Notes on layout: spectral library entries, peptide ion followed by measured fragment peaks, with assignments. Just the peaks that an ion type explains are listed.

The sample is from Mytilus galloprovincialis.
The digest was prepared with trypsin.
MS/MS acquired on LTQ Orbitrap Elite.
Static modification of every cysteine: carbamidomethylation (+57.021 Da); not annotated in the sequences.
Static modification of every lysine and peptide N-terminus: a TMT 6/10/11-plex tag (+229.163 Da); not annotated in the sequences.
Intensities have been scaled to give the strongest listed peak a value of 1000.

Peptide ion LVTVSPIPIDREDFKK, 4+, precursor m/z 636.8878
(1903.098 252) "y12"
(1605.932 371) "y9"
(939.609 45) "b7"
(908.534 108) "y11^2+"
(794.958 83) "y9-NH3^2+"
(729.471 522) "b5"
(711.459 236) "b5-H2O"
(642.438 308) "b4"
(640.890 57) "y6^2+"
(624.426 50) "b4-H2O"
(543.370 445) "b3"
(525.360 97) "b3-H2O"
(442.322 297) "b2"
(440.803 82) "y3^2+"
(414.329 52) "a2"
(376.276 213) "y1"
(343.254 256) "b1"
(315.259 213) "a1"
(230.170 1000) "intact tag"
(120.081 165) "imm(F)"
Conf.: 0.99

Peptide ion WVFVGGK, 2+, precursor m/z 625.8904
(835.529 106) "y6"
(818.473 21) "b5"
(761.457 39) "b4"
(736.460 213) "y5"
(662.390 187) "b3"
(634.392 49) "a3"
(589.390 140) "y4"
(515.321 247) "b2"
(490.321 220) "y3"
(487.326 67) "a2"
(433.298 52) "y2"
(416.252 290) "b1"
(388.257 156) "a1"
(376.278 93) "y1"
(230.172 1000) "intact tag"
(120.081 81) "imm(F)"
Conf.: 0.99